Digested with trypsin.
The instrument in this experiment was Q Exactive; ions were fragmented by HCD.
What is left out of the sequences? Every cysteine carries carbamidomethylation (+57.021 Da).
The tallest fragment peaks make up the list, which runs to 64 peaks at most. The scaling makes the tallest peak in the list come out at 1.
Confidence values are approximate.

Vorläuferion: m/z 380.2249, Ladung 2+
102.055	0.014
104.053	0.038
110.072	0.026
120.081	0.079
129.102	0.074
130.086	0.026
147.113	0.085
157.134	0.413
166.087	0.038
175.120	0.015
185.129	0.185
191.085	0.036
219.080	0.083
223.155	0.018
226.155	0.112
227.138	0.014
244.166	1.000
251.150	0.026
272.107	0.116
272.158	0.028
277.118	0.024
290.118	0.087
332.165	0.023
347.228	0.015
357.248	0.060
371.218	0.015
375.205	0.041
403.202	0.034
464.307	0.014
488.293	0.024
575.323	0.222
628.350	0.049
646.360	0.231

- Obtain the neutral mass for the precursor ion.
  By the relation M = (m/z − 1.00728) × 2, M is 758.435 Da.

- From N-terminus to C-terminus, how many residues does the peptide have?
  7 amino acid residues.

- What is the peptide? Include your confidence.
  1. LASMIPK [confident]

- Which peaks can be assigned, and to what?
  - 104.053: imm. M
- 129.102: y1-H2O
- 130.086: y1-NH3
- 147.113: y1
- 157.134: a2
- 185.129: b2
- 191.085: internal SM-CO
- 219.080: internal SM
- 226.155: y2-H2O
- 227.138: y2-NH3
- 244.166: y2
- 272.107: internal ASM-H2O
- 272.158: b3
- 290.118: internal ASM
- 332.165: internal SMI
- 357.248: y3
- 371.218: parent-H2O++
- 375.205: a4
- 403.202: b4
- 488.293: y4
- 575.323: y5
- 628.350: y6-H2O
- 646.360: y6

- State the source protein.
  Citrate synthase (CS, A0A8V1A0Y3, Gallus gallus), residues 41 to 47 (shared; other genes: 4).

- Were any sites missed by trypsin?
  None were missed.

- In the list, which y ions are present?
  y1, y2, y3, y4, y5 and y6.

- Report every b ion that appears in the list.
  b2, b3 and b4.